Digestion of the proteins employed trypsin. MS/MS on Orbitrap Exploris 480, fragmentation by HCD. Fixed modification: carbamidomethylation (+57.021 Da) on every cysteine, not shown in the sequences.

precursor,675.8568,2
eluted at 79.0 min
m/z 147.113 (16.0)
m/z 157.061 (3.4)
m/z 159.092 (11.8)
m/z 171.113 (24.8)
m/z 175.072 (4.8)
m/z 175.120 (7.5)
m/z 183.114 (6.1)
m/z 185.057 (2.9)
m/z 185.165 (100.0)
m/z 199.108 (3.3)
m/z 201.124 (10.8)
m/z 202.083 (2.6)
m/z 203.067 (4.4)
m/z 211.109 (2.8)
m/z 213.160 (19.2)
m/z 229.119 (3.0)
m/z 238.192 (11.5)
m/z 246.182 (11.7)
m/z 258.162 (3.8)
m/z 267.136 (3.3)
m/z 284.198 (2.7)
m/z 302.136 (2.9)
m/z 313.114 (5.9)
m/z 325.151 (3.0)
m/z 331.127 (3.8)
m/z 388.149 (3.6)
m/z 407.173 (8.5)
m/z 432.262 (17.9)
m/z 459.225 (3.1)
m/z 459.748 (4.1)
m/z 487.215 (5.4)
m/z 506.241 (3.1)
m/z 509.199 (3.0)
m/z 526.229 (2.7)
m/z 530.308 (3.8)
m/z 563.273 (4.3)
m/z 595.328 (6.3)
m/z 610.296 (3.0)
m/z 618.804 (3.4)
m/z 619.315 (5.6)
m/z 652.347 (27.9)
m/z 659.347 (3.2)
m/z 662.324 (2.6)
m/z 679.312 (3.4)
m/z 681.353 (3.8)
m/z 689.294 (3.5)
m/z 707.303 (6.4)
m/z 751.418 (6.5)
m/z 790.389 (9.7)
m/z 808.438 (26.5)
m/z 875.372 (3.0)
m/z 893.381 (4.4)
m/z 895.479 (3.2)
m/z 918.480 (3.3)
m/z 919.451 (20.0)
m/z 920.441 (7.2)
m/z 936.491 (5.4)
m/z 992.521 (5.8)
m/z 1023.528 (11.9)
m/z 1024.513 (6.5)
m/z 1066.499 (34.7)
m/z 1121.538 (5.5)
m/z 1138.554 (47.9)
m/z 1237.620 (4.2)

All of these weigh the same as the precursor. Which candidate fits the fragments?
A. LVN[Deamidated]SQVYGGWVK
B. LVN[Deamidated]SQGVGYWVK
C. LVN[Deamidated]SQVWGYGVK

Result: B, LVN[Deamidated]SQGVGYWVK. In terms of matched b and y ions, the counts are 11 for A, 14 for B and 9 for C.

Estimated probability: 0.95
Peak annotations:
185.165 a(2)
1138.554 y(10)
652.347 y(5)
808.438 y(7)
919.451 b(9)
213.160 b(2)
432.262 y(3)
147.113 y(1)
1023.528 y(9)
159.092 imm(W)
246.182 y(2)
407.173 internal GYW
751.418 y(6)
595.328 y(4)
313.114 internal N[Deamidated]SQ-H2O
619.315 y(11)²⁺
1121.538 y(10)-NH3
936.491 y(8)
175.072 internal N[Deamidated]S-CO
203.067 internal N[Deamidated]S
1237.620 y(11)
331.127 internal N[Deamidated]SQ
681.353 b(7)-H2O
388.149 internal N[Deamidated]SQG
506.241 internal VGYW
185.057 internal N[Deamidated]S-H2O
302.136 internal VN[Deamidated]S